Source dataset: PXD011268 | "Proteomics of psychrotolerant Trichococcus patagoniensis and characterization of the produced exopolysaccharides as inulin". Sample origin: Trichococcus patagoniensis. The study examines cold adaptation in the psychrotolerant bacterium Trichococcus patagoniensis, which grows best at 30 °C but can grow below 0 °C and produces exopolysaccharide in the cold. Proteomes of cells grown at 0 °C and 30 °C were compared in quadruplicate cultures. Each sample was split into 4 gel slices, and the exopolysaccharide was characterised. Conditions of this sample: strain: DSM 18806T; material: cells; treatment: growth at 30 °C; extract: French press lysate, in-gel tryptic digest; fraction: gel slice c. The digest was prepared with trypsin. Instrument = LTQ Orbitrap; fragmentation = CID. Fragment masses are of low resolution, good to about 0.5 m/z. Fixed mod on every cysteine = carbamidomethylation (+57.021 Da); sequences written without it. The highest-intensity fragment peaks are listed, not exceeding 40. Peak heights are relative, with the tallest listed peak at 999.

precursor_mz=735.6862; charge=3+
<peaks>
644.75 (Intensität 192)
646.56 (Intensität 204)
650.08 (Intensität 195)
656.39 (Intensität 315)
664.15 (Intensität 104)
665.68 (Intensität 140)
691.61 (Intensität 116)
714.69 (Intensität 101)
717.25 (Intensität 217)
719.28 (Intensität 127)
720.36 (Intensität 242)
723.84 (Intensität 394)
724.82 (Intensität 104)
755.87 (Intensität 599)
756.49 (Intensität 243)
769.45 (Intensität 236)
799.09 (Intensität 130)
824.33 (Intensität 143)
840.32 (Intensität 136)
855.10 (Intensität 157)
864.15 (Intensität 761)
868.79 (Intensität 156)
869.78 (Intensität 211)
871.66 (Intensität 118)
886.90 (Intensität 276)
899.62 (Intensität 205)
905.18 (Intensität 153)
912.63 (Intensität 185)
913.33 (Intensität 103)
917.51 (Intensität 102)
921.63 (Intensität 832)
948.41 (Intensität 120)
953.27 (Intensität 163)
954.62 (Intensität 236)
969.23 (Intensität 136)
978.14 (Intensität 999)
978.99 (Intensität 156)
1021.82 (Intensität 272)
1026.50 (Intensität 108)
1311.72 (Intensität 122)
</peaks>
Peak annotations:
656.39,y12++
691.61,b12++
719.28,y7-H2O
720.36,y13++ or y7-NH3
755.87,y14++
769.45,b14-H2O++
824.33,y8
864.15,y16++
871.66,b16++
921.63,y17++
978.14,y18++
1021.82,y19++
1311.72,y12
Ranked matches:
1) YSLDSEAKPFDQSSEGAFVK: firm, 99%
Modified residues: none
Elemental formula: C98H145N23O35
Calculated monoisotopic mass: 2204.0273 Da
Precursor error: +4.3 ppm
Intensity explained: 51%
Bonds covered: 8 of 19
Source protein: Lipoprotein (C8U37_12227, A0A2T5IC83)
Residues: 54-73
Species: Trichococcus patagoniensis
Neutral mass: 2204.037 Da